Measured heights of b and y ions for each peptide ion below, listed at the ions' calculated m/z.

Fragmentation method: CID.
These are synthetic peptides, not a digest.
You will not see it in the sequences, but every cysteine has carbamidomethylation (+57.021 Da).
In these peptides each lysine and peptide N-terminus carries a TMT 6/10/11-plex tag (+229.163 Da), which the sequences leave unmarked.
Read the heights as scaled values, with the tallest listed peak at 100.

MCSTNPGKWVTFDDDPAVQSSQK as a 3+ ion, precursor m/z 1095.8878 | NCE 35
1073.62	100.0 y8
1107.02	64.0 b15^2
1049.51	57.0 b14^2
992.00	53.0 b13^2
810.43	35.0 b10^2
760.89	32.0 b9^2
1188.64	25.0 y9
667.85	22.0 b8^2
823.36	22.0 b5
1232.15	19.0 y18^2
1303.67	18.0 y10
806.46	16.0 y5
1565.76	16.0 y12
1240.60	14.0 b18^2
1304.63	14.0 b19^2
678.40	12.0 y4
860.95	11.0 b11^2
376.28	9.0 y1
920.42	8.0 b6
934.48	8.0 b12^2
1418.70	8.0 y11
1666.81	8.0 y13
905.53	7.0 y6
976.56	6.0 y7
1191.07	6.0 b17^2
591.37	5.0 y3
1289.17	5.0 y19^2
1334.70	5.0 b8
1391.66	5.0 b21^2
1520.78	5.0 b9
709.32	4.0 b4
977.44	4.0 b7
1383.21	4.0 y21^2
1619.84	4.0 b10
504.33	3.0 y2
521.24	3.0 b2
608.27	3.0 b3
1155.55	3.0 b16^2
1339.69	3.0 y20^2
1455.69	3.0 b22^2
1463.23	3.0 y22^2
361.21	2.0 b1
883.44	2.0 y14^2
1183.62	2.0 y17^2
1348.15	2.0 b20^2
1765.88	2.0 y14
1951.96	2.0 y15
537.31	1.0 y8^2
783.39	1.0 y12^2
833.91	1.0 y13^2
1720.89	1.0 b11

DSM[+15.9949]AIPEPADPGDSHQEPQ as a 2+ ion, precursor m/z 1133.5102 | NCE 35
994.42	100.0 y9
1272.60	91.0 b10
763.39	41.0 b5
1011.95	31.0 b17^2
1503.63	24.0 y14
989.48	22.0 b7
1277.54	13.0 y12
1060.48	10.0 b18^2
650.30	9.0 b4
725.32	9.0 y6
1541.70	8.0 b13
752.32	6.0 y14^2
947.43	6.0 b16^2
1157.57	4.0 b9
345.20	3.0 b1
579.26	3.0 b3
1109.45	3.0 y10
638.29	2.0 y5
840.35	2.0 y7
883.40	2.0 b15^2
961.42	2.0 y18^2
1921.82	2.0 y18
432.23	1.0 b2
860.44	1.0 b6
897.37	1.0 y8
1426.67	1.0 b12
1628.73	1.0 b14
1765.79	1.0 b15

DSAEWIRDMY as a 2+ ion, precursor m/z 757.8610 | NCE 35
601.80	100.0 b8^2
632.31	34.0 b4
667.32	32.0 b9^2
883.41	29.0 y6
1170.52	26.0 y9
818.39	24.0 b5
544.29	17.0 b7^2
931.47	16.0 b6
345.20	15.0 b1
503.27	8.0 b3
584.25	7.0 y4
1083.49	6.0 y8
432.23	5.0 b2
697.33	5.0 y5
1012.46	5.0 y7
585.77	3.0 y9^2
349.17	1.0 y5^2

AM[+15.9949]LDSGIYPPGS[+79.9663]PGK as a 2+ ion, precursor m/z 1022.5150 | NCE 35
1096.55	100.0 b8
948.48	92.0 y7
851.42	73.0 y6
530.35	72.0 y3
933.49	65.0 b7
376.28	54.0 y1
820.41	34.0 b6
676.35	28.0 b4
1111.54	21.0 y8
612.82	20.0 y9^2
754.37	19.0 y5
872.41	17.0 y14^2
798.90	15.0 y13^2
763.39	12.0 b5
433.30	10.0 y2
1368.68	10.0 y11
684.84	9.0 y11^2
1290.66	9.0 b10
742.36	8.0 y12^2
1281.64	8.0 y10
1668.75	8.0 b14
474.74	7.0 y7^2
561.33	7.0 b3
697.35	7.0 y4
1224.62	7.0 y9
1193.61	6.0 b9
1347.68	6.0 b11
448.24	5.0 b2
1514.68	5.0 b12
556.27	4.0 y8^2
641.33	3.0 y10^2
1483.70	3.0 y12
301.21	1.0 b1
1611.73	1.0 b13